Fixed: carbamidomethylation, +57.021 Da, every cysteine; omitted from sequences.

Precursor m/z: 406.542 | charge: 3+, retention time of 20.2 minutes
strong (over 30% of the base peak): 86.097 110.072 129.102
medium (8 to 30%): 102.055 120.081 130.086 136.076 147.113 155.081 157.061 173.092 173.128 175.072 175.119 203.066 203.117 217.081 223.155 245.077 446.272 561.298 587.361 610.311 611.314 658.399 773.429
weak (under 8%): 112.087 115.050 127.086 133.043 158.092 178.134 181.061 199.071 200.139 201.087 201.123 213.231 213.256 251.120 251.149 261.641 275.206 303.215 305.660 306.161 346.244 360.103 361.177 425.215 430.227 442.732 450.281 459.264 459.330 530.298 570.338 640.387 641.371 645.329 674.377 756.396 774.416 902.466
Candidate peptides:
1. LSDEDAGRLNK [99%]
Chemical formula: C49H84N16O20; Calculated monoisotopic mass: 1216.6048 Da; Matched intensity: 41%; Bond coverage: 6 of 10; Protein match: 40S ribosomal protein S8 (DPMN_156012, A0A9D4FUT1); Protein positions: 92-102; Precursor neutral mass: 1216.604 Da; Stretches of unproven order: L1-S2, G7-N10
Explained peaks: 86.10: imm L/I, 102.06: imm E, 112.09: imm R-NH3, 129.10: y(1)-H2O, 130.09: y(1)-NH3, 147.11: y(1), 173.13: a(2), 201.12: b(2), 360.10: internal DED, 442.73: y(8)-H2O++, 570.34: y(5)-NH3, 587.36: y(5), 641.37: y(6)-NH3, 658.40: y(6), 756.40: y(7)-NH3, 773.43: y(7), 902.47: y(8)

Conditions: The sample was obtained from Dreissena polymorpha. The protease here was trypsin. The peptides were measured on Q Exactive HF.